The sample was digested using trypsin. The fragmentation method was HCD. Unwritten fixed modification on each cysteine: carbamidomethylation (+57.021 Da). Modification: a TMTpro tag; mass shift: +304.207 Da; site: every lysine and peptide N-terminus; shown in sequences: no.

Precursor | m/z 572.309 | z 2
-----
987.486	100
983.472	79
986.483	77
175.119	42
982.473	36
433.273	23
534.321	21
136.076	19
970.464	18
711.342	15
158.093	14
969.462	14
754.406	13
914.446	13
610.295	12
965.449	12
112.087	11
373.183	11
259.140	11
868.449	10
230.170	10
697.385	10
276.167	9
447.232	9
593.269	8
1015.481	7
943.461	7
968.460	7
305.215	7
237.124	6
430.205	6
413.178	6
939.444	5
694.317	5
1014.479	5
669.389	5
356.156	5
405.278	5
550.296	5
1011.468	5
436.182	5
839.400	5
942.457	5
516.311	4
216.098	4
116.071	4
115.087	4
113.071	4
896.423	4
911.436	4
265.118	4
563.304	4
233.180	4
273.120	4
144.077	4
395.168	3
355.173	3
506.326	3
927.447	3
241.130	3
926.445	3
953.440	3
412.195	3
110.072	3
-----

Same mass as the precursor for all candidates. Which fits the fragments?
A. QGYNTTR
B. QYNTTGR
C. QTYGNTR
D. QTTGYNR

C: QTYGNTR. Ion types: b and y; matched: 5 for A, 3 for B, 10 for C and 5 for D.

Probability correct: 99%
Interpreted peaks:
112.087 immonium R-NH3
136.076 immonium Y
158.093 y1-NH3
175.119 y1
259.140 y2-NH3
273.120 int(GNT)
276.167 y2
305.215 whole tag
373.183 y3-NH3
405.278 a1
430.205 y4-NH3
433.273 b1
436.182 int(TYGN)
447.232 y4
506.326 a2
516.311 b2-H2O
534.321 b2
563.304 parent-H2O 2+
593.269 y5-NH3
610.295 y5
669.389 a3
694.317 y6-NH3
697.385 b3
711.342 y6
754.406 b4
868.449 b5